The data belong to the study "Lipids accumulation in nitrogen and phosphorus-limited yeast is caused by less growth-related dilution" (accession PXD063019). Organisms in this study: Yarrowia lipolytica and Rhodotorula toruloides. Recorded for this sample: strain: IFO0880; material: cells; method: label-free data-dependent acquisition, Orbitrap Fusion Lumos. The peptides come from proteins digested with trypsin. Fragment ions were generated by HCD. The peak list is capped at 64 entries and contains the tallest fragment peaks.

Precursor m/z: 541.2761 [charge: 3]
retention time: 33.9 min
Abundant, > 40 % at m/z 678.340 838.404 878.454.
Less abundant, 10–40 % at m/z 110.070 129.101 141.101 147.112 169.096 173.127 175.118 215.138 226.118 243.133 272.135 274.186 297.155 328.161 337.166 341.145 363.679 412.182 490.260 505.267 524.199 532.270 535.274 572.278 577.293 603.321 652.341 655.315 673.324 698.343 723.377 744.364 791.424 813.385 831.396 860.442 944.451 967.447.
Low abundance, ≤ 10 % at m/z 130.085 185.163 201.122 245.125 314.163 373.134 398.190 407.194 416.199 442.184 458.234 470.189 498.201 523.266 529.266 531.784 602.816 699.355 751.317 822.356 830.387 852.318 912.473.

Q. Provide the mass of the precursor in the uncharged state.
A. Computed: 1620.806 Da. Method: (m/z − 1.00728) × 3.

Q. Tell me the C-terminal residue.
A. Arginine, i.e. R.

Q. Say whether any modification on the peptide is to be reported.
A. Yes - deamidation on N2.

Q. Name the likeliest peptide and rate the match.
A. RN(+0.98)SVNTASLTSSEVR
Probability correct: 0.98

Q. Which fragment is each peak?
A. y1 +R 175.12, y2 +V 274.19, y4 +SE 490.26, y5 +S 577.29, y6 +T 678.34, y7 +L 791.42, y8 +S 878.45, b2 +RN(+0.98) 272.14, b4 +SV 458.23, b5 +N 572.28, b6 +T 673.32, b6++ 337.17, b7 +A 744.36, b8 +S 831.40, b8++ 416.20, b10++ +LT 523.27, y8-H2O 860.44, b6-H2O 655.32, b6-H2O++ 328.16, b7-H2O++ 363.68, b8-H2O 813.39, b8-H2O++ 407.19, prec-H2O+++ 535.27, internal-SL-CO 173.13, internal-SL 201.12, internal-LT 215.14

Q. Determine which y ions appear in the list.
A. y1, y2, y4, y5, y6, y7 and y8.

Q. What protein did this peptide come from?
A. RHTO0S07e03026g1_1 (RHTO0S_07e03026g, A0A061AYR5, Rhodotorula toruloides), residues 2007 to 2021; number of other genes with the same peptide: 3.